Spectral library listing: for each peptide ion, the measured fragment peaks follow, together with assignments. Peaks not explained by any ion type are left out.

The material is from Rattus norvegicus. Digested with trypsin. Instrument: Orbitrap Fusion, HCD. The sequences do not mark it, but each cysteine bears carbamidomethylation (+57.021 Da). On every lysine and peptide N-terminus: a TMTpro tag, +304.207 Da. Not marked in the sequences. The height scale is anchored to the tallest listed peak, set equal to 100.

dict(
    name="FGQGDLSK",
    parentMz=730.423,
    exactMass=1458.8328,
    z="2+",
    mz_array=np.array([120.081, 305.215, 424.288, 451.320, 452.283, 509.305, 538.352, 609.368, 637.363, 651.436, 694.384, 766.459, 809.411, 823.484, 894.498, 922.495, 1008.564, 1009.526]),
    intensity_array=np.array([19, 99, 47, 100, 70, 25, 53, 11, 32, 61, 18, 10, 99, 47, 9, 25, 46, 16]),
    label=["immonium F", "whole tag", "a1", "y1", "b1", "b2", "y2", "a3", "b3", "y3", "b4", "y4", "b5", "y5", "a6", "b6", "y7", "b7"]
)
Probability: 99%

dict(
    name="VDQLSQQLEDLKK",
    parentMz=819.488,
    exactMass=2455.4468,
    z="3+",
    mz_array=np.array([305.214, 376.288, 404.282, 451.319, 498.856, 519.309, 647.367, 732.457, 760.451, 847.483, 883.621, 1103.602, 1353.858, 1460.752]),
    intensity_array=np.array([68, 22, 39, 100, 28, 56, 42, 12, 30, 16, 13, 13, 9, 9]),
    label=["whole tag", "a1", "b1", "y1", "y3^2", "b2", "b3", "y7-H2O^2", "b4", "b5", "y2", "b7", "y6", "b10"]
)
Probability: 99%

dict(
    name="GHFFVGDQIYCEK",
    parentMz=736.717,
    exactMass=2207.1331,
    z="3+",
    mz_array=np.array([120.081, 136.076, 219.149, 244.092, 247.144, 250.151, 267.149, 295.144, 301.114, 305.214, 323.685, 324.101, 362.235, 370.700, 397.219, 400.182, 419.192, 446.753, 451.319, 471.299, 475.264, 499.294, 532.777, 562.351, 580.362, 596.806, 618.367, 646.362, 740.392, 765.435, 793.430, 892.499, 903.455, 1064.547]),
    intensity_array=np.array([44, 10, 6, 5, 3, 33, 5, 5, 6, 14, 100, 3, 9, 4, 71, 5, 4, 24, 40, 11, 8, 75, 44, 4, 24, 21, 11, 30, 27, 6, 20, 6, 32, 10]),
    label=["immonium F", "immonium Y", "int FV-CO", "int DQ", "int FV", "b2^2", "int FF-CO", "int FF", "int GDQ", "whole tag", "b3^2", "int YC", "b1", "y3^2", "b4^2", "int VGDQ", "int FVGD", "b5^2", "y1", "a2", "b6^2", "b2", "b7^2", "y2-H2O", "y2", "b8^2", "a3", "b3", "y3", "a4", "b4", "b5", "y4", "b7"]
)
Probability: 99%

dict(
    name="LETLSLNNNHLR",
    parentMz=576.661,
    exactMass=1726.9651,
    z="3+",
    mz_array=np.array([158.092, 173.128, 175.119, 183.113, 201.123, 213.134, 251.150, 288.203, 305.214, 375.686, 384.198, 390.303, 408.235, 418.298, 425.261, 480.194, 519.346, 522.277, 539.304, 547.341, 620.393, 630.378, 636.320, 648.388, 653.347, 733.477, 743.463, 750.363, 761.472, 767.390, 830.493, 848.503, 863.447, 880.473, 950.479, 967.505, 1080.589]),
    intensity_array=np.array([5, 18, 39, 5, 7, 4, 5, 22, 17, 5, 6, 11, 7, 55, 17, 6, 8, 6, 18, 86, 9, 41, 9, 100, 28, 7, 7, 21, 23, 57, 27, 23, 9, 22, 18, 46, 5]),
    label=["y1-NH3", "int LS-CO", "y1", "int LS-H2O", "int LS", "y3^2", "int HL", "y2", "whole tag", "y6-NH3^2", "y6^2", "a1", "y3-NH3", "b1", "y3", "int NNNH", "a2", "y4-NH3", "y4", "b2", "a3", "b3-H2O", "y5-NH3", "b3", "y5", "a4", "b4-H2O", "y6-NH3", "b4", "y6", "b5-H2O", "b5", "y7-NH3", "y7", "y8-NH3", "y8", "y9"]
)
Probability: 99%

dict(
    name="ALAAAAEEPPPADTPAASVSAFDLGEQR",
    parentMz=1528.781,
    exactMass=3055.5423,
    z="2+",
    mz_array=np.array([175.119, 195.113, 240.134, 286.151, 303.177, 305.214, 348.256, 376.251, 381.176, 432.220, 461.340, 478.229, 489.241, 489.335, 532.378, 560.372, 579.277, 585.298, 602.325, 603.414, 631.409, 674.452, 702.446, 717.351, 773.483, 864.418, 874.530, 902.526, 964.971, 1003.574, 1013.499, 1013.559, 1022.488, 1031.567, 1128.620, 1447.716, 1448.722, 1548.768, 1549.764]),
    intensity_array=np.array([13, 4, 4, 4, 25, 19, 25, 100, 14, 4, 12, 11, 8, 85, 10, 97, 4, 6, 82, 11, 96, 6, 73, 6, 46, 3, 9, 56, 8, 12, 5, 6, 10, 52, 7, 11, 12, 13, 20]),
    label=["y1", "int PP", "int PAA", "y2-NH3", "y2", "whole tag", "a1", "b1", "int PPAD", "y3", "a2", "int PPPAD", "y4", "b2", "a3", "b3", "int PPPADT", "y5-NH3", "y5", "a4", "b4", "a5", "b5", "y6", "b6", "y7", "a7", "b7", "y19^2", "a8", "y20^2", "b8-H2O", "y9", "b8", "b9", "y14", "y14 isotope", "y15", "y15 isotope"]
)
Probability: 99%